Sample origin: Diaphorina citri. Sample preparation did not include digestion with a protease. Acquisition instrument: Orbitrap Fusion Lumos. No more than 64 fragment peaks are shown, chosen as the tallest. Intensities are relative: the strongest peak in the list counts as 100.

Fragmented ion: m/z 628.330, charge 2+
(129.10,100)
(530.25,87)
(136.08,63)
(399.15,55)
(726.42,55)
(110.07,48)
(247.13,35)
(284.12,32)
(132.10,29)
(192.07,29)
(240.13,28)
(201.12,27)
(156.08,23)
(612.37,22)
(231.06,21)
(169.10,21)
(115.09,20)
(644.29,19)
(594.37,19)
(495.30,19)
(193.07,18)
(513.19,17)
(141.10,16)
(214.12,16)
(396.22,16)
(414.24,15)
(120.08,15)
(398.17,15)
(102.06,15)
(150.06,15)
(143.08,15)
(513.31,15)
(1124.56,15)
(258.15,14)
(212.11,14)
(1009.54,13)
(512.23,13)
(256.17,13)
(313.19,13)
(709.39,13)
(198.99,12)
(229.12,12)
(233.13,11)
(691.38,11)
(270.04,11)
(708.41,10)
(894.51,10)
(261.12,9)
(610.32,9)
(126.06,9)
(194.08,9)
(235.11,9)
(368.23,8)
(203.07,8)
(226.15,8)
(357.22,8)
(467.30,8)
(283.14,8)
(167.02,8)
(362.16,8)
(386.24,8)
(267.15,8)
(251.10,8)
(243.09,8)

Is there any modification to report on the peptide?
Negative.

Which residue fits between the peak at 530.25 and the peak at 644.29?
The residue mass of asparagine (N) is 114.04, which matches the gap of 114.04.

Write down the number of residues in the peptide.
The peptide has 12 residues.

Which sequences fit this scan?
{"EKGVVVNPADDI": "99%"}

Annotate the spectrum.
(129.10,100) ?
(530.25,87) y5
(136.08,63) ?
(399.15,55) internal-PADD
(726.42,55) b7
(110.07,48) ?
(247.13,35) y2
(284.12,32) internal-PAD
(132.10,29) y1
(192.07,29) ?
(240.13,28) b2-H2O
(201.12,27) ?
(156.08,23) ?
(612.37,22) b6
(231.06,21) ?
(169.10,21) ?
(115.09,20) ?
(644.29,19) y6
(594.37,19) b6-H2O
(495.30,19) b5-H2O
(193.07,18) ?
(513.19,17) ?
(141.10,16) ?
(214.12,16) ?
(396.22,16) b4-H2O
(414.24,15) b4
(120.08,15) ?
(398.17,15) internal-NPAD
(102.06,15) a1
(150.06,15) ?
(143.08,15) ?
(513.31,15) b5
(1124.56,15) b11
(258.15,14) b2
(212.11,14) ?
(1009.54,13) b10
(512.23,13) y5-H2O
(256.17,13) internal-GVV
(313.19,13) internal-VVN
(709.39,13) b7-NH3
(198.99,12) ?
(229.12,12) y2-H2O
(233.13,11) ?
(691.38,11) ?
(270.04,11) ?
(708.41,10) b7-H2O
(894.51,10) b9
(261.12,9) ?
(610.32,9) ?
(126.06,9) ?
(194.08,9) ?
(235.11,9) ?
(368.23,8) ?
(203.07,8) ?
(226.15,8) ?
(357.22,8) ?
(467.30,8) ?
(283.14,8) internal-NPA
(167.02,8) ?
(362.16,8) y3
(386.24,8) a4
(267.15,8) ?
(251.10,8) ?
(243.09,8) ?

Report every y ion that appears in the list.
y1, y2, y3, y5 and y6.

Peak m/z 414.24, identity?
That peak, m/z 414.24, is b4: the first 4 residues (EKGV), charge 1+.